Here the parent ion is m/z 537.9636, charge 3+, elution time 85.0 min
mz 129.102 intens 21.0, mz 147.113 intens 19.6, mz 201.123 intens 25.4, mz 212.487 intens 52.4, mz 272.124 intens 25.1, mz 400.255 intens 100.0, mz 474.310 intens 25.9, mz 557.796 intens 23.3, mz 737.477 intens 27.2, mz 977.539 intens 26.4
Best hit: IDGVLHEFSTIPGVK - 90%
Modifications: none
Formula: C74H118N18O22
Calculated monoisotopic mass: 1610.8668 Da
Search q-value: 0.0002
Explained peaks: 129.102 = y1-H2O, 147.113 = y1, 201.123 = a2, 272.124 = internal DGV, 400.255 = y4, 557.796 = y10 2+, 977.539 = y9

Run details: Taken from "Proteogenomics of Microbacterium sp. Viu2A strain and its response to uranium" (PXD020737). Species: Microbacterium sp. Recorded for this sample: strain: Viu2A. Digestion was done with trypsin. Analysis was carried out on Q Exactive HF.